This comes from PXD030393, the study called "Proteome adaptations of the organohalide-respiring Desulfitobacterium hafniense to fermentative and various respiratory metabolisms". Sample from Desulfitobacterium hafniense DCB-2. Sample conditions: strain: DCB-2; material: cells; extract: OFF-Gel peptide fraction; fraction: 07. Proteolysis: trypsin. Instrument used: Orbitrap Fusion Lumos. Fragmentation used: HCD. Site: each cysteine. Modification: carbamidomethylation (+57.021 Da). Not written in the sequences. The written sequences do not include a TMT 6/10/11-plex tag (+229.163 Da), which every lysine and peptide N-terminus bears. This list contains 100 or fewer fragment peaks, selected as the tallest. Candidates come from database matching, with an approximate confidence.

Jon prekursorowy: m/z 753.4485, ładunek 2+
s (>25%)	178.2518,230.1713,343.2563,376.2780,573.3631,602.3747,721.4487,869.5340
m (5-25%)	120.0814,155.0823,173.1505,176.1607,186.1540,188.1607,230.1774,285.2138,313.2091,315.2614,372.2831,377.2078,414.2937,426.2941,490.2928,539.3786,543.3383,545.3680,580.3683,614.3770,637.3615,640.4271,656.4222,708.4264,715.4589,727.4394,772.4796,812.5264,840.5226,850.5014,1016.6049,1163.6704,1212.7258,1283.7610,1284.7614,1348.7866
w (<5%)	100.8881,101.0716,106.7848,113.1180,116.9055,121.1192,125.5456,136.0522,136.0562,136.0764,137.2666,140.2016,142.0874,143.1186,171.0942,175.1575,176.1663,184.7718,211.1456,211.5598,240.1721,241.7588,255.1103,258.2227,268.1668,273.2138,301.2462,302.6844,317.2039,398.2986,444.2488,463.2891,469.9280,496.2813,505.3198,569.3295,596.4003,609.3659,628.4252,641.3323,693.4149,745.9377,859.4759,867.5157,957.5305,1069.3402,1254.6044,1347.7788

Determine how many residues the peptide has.
Number of residues: 9.

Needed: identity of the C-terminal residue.
K (lysine).

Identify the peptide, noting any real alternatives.
M[+15.9949]IFPGLPEK (confidence 99%)

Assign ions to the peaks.
| m/z | ion |
|---|---|
| 376.2780 | y1+ |
| 505.3198 | y2+ |
| 602.3747 | y3+ |
| 715.4589 | y4+ |
| 772.4796 | y5+ |
| 869.5340 | y6+ |
| 1016.6049 | y7+ |
| 377.2078 | b1+ |
| 490.2928 | b2+ |
| 637.3615 | b3+ |
| 426.2941 | b2-CH4SO+ |
| 573.3631 | b3-CH4SO+ |
| 727.4394 | b5-CH4SO+ |
| 840.5226 | b6-CH4SO+ |
| 609.3659 | a3+ |
| 721.4487 | p-CH4SO++ |
| 268.1668 | int PGL |
| 120.0814 | imm(F) |
| 230.1713 | whole tag |

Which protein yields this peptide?
ATP-dependent helicase/deoxyribonuclease subunit B (addB, B8FXD8), residues 680 to 688.

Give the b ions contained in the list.
b1, b2 and b3.